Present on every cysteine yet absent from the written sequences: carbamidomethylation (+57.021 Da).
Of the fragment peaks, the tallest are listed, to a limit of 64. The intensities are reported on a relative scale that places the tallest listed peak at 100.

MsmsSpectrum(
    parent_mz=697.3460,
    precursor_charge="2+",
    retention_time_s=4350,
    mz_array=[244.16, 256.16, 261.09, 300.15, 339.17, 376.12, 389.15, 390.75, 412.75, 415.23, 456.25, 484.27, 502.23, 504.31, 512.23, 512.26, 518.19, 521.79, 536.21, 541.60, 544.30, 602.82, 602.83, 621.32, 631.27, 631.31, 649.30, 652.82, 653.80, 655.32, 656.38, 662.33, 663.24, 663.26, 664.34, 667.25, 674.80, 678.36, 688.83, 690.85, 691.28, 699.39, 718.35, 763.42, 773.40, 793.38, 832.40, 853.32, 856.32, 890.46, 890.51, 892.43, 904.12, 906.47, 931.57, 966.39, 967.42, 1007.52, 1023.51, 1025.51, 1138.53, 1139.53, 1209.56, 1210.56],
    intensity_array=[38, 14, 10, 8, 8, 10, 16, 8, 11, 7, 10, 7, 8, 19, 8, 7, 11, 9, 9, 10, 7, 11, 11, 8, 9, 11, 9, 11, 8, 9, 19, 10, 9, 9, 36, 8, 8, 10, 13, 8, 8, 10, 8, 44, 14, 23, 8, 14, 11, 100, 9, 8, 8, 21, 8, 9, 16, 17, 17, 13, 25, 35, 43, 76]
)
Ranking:
1. AIADMEVCFIPK, confident, 99%
Modifications: only the fixed ones | Elemental formula: C62H100N14O18S2 | Monoisotopic mass: 1392.6781 Da | Mass error: -0.5 ppm | Bonds covered: 8 of 11 | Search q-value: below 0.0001 | Stretches of unproven order: A1-I2, F9-I10, P11-K12
Labelled peaks:
y2: 244.16
b3: 256.16
internal DME: 376.12
internal EVC: 389.15
b5: 502.23
y4: 504.31
y8²⁺: 512.26
internal EVCF: 536.21
b6: 631.27
y11-H2O²⁺: 652.82
y5: 664.34
precursor-NH3²⁺: 688.83
y6: 763.42
y8: 1023.51
y9: 1138.53
y9 iso1: 1139.53
y10: 1209.56

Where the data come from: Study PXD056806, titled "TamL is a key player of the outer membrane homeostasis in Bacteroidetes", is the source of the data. Biological source: Flavobacterium johnsoniae. The sample: medium: CYE medium. For digestion, trypsin was used. For these measurements the instrument was timsTOF Pro.